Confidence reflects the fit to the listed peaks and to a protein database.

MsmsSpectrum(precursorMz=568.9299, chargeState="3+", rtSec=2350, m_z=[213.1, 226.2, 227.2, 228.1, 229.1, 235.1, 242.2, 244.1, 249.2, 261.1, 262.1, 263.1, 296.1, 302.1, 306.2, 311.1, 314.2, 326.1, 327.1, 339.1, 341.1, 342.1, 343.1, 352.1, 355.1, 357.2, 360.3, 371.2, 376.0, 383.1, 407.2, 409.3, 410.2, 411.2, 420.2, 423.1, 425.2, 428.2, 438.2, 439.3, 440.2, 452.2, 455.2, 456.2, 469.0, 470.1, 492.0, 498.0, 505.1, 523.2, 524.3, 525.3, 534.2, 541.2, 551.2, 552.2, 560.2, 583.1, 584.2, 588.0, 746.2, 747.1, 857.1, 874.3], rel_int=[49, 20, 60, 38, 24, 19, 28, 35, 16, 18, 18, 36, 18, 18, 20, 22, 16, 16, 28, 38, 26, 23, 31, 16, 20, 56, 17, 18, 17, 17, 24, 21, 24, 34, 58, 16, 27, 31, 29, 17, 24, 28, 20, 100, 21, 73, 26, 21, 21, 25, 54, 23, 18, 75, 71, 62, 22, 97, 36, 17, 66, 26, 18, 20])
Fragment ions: y2 at 306.2, y3 at 420.2, y4 at 583.1, y5 at 746.2, y6 at 874.3, b2 at 227.2, b4 at 455.2, y4 isotope at 584.2, y5 isotope at 747.1
Rank 1: ILLDM[Oxidation]NDQYYNMR
Chance of being right: 99%
Next best: nothing close
Mods: oxidation on M5 | Formula: C73H113N19O24S2 | Calculated monoisotopic mass: 1703.7647 Da | Mass error: +1.8 ppm | Cleavages seen: 7 of 12 | Protein: Peptidase T (pepT, P55179) | Taxon: Bacillus subtilis | Measured neutral mass: 1703.768 Da

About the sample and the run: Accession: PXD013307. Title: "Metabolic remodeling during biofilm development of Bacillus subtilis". The sample was obtained from Bacillus subtilis subsp. subtilis NCIB 3610 = ATCC 6051 = DSM 10. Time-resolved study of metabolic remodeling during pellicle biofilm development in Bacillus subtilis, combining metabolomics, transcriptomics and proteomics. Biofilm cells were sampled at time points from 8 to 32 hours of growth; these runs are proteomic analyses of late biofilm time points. The sample: strain: NCIB 3610; material: pellicle biofilm cells; time: 28 h. The protease here was trypsin. Fragmentation used: HCD. Low-resolution MS/MS; allow 0.5 m/z on fragment masses.